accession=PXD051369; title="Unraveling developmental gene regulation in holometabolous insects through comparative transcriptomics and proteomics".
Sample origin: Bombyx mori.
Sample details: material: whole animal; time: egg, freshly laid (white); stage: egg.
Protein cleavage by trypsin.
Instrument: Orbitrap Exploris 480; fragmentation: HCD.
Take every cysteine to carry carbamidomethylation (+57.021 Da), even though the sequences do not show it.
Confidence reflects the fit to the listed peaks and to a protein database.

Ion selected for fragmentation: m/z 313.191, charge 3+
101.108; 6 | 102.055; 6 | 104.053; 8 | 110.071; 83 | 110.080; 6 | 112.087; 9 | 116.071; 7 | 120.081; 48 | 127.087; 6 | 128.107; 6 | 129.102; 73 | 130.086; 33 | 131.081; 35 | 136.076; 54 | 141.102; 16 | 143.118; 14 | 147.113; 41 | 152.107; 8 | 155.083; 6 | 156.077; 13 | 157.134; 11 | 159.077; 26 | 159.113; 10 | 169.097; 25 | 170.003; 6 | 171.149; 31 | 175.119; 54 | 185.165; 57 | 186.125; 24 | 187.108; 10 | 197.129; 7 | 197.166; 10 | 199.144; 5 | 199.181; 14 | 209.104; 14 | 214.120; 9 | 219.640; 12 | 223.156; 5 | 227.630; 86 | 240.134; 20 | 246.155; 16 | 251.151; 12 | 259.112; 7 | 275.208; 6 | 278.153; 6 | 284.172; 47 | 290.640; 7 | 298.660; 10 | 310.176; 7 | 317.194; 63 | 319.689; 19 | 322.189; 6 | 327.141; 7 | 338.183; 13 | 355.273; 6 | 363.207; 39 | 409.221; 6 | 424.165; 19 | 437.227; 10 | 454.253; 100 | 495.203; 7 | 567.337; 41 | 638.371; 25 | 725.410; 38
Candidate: IVSALHAAR - 0.99
Calculated monoisotopic mass: 936.5505 Da
Backbone bonds with an ion: 7 of 8
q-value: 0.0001
Precursor neutral mass: 936.551 Da
Order not shown by the fragments: I1-V2
Fragment ions: y1+ = 175.119; y2+ = 246.155; y3+ = 317.194; y4+ = 454.253; y4++ = 227.630; y5+ = 567.337; y5++ = 284.172; y6+ = 638.371; y6++ = 319.689; y7+ = 725.410; y7++ = 363.207; y4-NH3+ = 437.227; a2+ = 185.165; internal SA-CO = 131.081; internal SA = 159.077; internal VS-CO = 159.113; internal VS-H2O = 169.097; internal VS = 187.108; internal HA = 209.104; internal LH-CO = 223.156; internal LH = 251.151; internal ALH = 322.189; internal SALH = 409.221; immonium H = 110.071; immonium R-NH3 = 112.087